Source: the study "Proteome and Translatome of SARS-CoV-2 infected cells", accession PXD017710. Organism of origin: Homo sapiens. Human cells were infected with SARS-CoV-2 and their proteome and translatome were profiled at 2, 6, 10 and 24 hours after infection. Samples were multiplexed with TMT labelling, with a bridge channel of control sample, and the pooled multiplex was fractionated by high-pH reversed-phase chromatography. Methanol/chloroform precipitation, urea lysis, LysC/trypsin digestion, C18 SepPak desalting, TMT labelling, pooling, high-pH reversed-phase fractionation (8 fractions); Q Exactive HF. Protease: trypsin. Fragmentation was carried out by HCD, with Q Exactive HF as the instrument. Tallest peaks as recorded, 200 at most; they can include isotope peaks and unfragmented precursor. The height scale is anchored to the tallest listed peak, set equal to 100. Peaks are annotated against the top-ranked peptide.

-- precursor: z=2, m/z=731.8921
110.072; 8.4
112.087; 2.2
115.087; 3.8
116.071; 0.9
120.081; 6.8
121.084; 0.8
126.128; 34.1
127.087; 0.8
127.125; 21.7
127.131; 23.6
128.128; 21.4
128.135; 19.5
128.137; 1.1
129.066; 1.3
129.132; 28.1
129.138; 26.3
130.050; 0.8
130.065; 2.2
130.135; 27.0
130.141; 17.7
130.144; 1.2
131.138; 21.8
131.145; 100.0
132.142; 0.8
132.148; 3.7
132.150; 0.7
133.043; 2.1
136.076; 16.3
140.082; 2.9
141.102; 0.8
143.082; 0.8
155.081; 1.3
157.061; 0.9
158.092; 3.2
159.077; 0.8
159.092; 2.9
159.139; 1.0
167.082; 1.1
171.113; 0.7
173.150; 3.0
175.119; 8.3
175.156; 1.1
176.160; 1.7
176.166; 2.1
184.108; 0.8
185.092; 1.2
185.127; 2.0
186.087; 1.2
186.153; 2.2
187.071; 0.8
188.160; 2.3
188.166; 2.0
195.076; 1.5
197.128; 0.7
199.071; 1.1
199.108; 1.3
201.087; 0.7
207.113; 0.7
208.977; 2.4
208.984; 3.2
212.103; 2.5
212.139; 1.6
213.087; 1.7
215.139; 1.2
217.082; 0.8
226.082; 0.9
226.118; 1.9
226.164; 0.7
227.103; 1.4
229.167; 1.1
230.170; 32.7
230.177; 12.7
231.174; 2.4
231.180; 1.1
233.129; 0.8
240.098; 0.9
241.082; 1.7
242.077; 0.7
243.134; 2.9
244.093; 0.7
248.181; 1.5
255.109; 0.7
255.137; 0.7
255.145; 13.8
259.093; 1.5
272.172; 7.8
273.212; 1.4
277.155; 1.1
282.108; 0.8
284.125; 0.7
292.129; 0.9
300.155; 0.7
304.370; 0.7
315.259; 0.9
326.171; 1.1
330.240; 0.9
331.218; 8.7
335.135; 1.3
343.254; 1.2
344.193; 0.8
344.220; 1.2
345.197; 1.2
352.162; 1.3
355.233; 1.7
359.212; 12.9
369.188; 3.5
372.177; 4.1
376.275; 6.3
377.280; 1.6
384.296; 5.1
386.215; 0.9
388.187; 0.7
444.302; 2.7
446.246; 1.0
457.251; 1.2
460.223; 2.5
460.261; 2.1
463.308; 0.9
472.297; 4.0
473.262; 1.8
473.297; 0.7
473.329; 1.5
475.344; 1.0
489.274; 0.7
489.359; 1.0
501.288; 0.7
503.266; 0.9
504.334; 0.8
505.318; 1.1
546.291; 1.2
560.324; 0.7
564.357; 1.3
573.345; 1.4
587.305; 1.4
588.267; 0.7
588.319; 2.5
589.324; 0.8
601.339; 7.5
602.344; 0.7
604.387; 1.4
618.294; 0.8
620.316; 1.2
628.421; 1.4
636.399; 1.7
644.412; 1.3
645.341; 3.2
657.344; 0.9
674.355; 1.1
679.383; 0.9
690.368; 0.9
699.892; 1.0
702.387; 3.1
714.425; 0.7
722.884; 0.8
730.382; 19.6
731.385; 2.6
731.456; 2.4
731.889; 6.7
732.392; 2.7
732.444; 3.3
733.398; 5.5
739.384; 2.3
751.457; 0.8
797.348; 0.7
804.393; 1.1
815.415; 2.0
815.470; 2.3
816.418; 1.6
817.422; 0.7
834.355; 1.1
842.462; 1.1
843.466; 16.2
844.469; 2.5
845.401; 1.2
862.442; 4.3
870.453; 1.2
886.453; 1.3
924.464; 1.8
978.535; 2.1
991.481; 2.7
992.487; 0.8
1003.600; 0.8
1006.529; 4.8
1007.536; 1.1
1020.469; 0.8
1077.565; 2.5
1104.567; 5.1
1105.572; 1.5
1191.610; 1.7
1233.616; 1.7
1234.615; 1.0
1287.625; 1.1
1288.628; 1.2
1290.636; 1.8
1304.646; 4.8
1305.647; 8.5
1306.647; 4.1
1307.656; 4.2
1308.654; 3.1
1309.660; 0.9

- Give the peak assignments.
    175.119 y1
  272.172 y2
  386.215 y3
  457.251 y4
  620.316 y5
  862.442 y7
  991.481 y8
  1104.567 y9
  359.212 b1
  472.297 b2
  601.339 b3
  843.466 b5
  1006.529 b6
  1077.565 b7
  1191.610 b8
  158.092 y1-NH3
  255.145 y2-NH3
  369.188 y3-NH3
  331.218 a1
  444.302 a2
  573.345 a3
  815.470 a5
  978.535 a6
  722.884 parent-H2O^2
  731.889 parent^2
  372.177 int(IEE)
  112.087 imm(R-NH3)
  136.076 imm(Y)
  230.170 intact tag
  126.128 reporter ion
  127.125 reporter ion
  127.131 reporter ion
  128.128 reporter ion
  128.135 reporter ion
  128.137 reporter ion
  129.132 reporter ion
  129.138 reporter ion
  130.135 reporter ion
  130.141 reporter ion
  130.144 reporter ion
  131.138 reporter ion
  131.145 reporter ion
  132.142 reporter ion isotope
  132.148 reporter ion isotope
  231.174 intact tag isotope
  473.297 b2 isotope
  602.344 b3 isotope
  732.392 parent^2 isotope
  844.469 b5 isotope
  992.487 y8 isotope
  1007.536 b6 isotope
  1105.572 y9 isotope

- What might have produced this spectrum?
  (+229.16)-EIEELYANPR
Match probability: 0.99

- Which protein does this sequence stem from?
  Probable maltase-glucoamylase 2 (MGAM2, Q2M2H8), residues 1352 to 1361.

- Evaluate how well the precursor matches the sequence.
  Against the calculated m/z of 731.8906, the error is +2.0 ppm.

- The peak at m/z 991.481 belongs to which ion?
  m/z: 991.481 | Ion: y8 | Description: the last 8 residues (EELYANPR), charge 1+